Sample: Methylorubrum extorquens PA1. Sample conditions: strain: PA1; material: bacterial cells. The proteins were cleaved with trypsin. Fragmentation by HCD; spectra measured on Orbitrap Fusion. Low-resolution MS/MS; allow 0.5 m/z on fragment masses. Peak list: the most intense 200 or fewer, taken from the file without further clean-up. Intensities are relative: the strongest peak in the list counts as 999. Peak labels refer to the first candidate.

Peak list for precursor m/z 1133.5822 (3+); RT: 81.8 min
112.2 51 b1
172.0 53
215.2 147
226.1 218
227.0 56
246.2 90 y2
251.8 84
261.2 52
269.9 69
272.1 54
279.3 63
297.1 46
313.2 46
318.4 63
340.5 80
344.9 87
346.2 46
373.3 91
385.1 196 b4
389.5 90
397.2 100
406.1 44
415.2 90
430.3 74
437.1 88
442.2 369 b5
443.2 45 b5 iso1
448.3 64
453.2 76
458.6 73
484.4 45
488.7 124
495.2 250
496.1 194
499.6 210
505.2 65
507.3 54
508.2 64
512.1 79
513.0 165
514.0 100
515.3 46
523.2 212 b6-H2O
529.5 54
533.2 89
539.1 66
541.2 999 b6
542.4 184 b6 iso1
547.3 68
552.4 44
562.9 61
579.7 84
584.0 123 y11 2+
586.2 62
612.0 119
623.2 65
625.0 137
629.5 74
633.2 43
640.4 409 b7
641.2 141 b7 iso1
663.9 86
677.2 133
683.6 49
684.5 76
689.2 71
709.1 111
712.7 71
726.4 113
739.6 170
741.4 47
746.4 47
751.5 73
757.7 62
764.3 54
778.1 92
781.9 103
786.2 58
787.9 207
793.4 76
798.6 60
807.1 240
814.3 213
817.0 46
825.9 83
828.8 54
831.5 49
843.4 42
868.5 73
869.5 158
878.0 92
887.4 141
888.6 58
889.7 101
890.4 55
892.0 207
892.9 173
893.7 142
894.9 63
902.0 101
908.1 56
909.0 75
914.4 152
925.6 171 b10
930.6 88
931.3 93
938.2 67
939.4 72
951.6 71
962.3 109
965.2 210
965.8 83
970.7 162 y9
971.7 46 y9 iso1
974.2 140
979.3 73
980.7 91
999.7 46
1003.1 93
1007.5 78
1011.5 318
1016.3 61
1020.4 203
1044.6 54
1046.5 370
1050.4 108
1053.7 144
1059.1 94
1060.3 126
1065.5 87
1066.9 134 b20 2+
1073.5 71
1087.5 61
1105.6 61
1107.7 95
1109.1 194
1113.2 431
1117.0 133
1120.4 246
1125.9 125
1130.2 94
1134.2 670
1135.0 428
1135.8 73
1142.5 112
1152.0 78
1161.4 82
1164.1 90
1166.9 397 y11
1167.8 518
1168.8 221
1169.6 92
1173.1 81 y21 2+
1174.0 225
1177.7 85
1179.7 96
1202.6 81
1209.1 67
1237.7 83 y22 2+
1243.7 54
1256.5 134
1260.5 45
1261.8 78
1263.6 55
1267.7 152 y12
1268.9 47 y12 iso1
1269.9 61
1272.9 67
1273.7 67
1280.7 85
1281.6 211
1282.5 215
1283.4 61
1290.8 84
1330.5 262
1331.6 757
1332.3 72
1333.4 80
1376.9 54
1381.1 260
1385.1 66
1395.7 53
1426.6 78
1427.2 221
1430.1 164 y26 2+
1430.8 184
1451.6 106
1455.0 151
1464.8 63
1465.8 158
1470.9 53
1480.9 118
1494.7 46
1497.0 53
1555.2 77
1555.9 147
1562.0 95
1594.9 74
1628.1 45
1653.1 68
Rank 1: [Gln->pyro-Glu]-QSADGVVVVSEPLDKEHATWTPVPDNSVVIAR
Estimated confidence: 90%
Not ruled out: none
Formula: C150H236N40O50
Theoretical neutral mass: 3397.7154 Da
Precursor mass error: +2.8 ppm
Bonds covered: 11 of 31
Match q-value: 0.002
Observed mass: 3397.725 Da